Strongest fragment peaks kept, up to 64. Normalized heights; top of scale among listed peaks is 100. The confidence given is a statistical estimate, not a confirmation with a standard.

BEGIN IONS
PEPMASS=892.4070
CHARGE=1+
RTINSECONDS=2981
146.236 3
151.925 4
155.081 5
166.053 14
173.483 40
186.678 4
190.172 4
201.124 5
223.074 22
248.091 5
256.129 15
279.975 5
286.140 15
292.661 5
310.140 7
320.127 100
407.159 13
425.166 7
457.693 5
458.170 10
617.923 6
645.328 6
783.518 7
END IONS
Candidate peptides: {"GLDISSPGM[+15.9949]": "confident, 99%"}
Mods: oxidation on M9
Formula: C36H61N9O15S
Intensity explained: 62%
Backbone bonds with an ion: 5 of 8
Protein match: Transcription initiation factor TFIID subunit 7 (TAF7, Q15545)
Organism: Homo sapiens
Precursor neutral mass: 891.400 Da
Residues the ladder does not order: G1-D3, I4-S5
Ions assigned: y1+ at 166.05, y2+ at 223.07, y3+ at 320.13, y4+ at 407.16, b3+ at 286.14, y3-CH4SO+ at 256.13, int(PG) at 155.08, int(IS) at 201.12

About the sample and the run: Organism of origin: Homo sapiens. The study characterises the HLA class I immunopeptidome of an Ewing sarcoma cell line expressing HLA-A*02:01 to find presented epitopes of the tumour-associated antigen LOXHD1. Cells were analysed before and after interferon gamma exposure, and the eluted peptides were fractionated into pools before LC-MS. Sample conditions: run type: fraction series; strain: SK-N-MC expressing HLA-A*02:01; material: cells; health: Ewing sarcoma; treatment: untreated; extract: HLA class I peptides (bb7.2 immunoprecipitation); fraction: 7. Was there a digestion step? No, the peptides were measured without protease treatment. Instrument used: Orbitrap Fusion.